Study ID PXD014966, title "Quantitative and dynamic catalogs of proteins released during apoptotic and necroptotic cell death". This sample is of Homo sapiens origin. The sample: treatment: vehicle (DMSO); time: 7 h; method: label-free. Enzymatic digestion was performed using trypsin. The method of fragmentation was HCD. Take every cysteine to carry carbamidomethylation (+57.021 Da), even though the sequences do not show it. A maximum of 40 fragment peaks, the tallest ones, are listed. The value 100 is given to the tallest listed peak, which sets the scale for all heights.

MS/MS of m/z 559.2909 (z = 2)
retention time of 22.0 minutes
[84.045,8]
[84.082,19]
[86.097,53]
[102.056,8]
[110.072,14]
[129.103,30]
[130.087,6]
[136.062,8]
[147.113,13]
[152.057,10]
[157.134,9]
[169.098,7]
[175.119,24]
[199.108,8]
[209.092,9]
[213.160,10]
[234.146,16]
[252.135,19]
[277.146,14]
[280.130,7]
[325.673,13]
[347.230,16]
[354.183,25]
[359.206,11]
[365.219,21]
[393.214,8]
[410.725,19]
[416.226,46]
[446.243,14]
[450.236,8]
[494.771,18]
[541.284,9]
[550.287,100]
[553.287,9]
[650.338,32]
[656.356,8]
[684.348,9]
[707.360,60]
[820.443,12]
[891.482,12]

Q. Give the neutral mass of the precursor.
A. Result 1116.567 Da; calc: (m/z − 1.00728) × 2.

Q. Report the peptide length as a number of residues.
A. It has 11 residues.

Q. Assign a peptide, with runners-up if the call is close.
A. EPALGPHGPSR
Chance of being right: 0.99

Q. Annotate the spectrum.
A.
- 84.045: Imm-E-H2O
- 86.097: Imm-L/I
- 102.056: a(1)
- 110.072: Imm-H
- 169.098: internal PA
- 175.119: y(1)
- 199.108: a(2)
- 209.092: b(2)-H2O
- 277.146: y(5)++
- 280.130: b(3)-H2O
- 325.673: y(6)++
- 354.183: y(7)++
- 359.206: y(3)
- 393.214: b(4)-H2O
- 410.725: y(8)++
- 416.226: y(4)
- 446.243: y(9)++
- 450.236: b(5)-H2O
- 494.771: y(10)++
- 550.287: parent-H2O++
- 553.287: y(5)
- 650.338: y(6)
- 684.348: b(7)-H2O
- 707.360: y(7)
- 820.443: y(8)
- 891.482: y(9)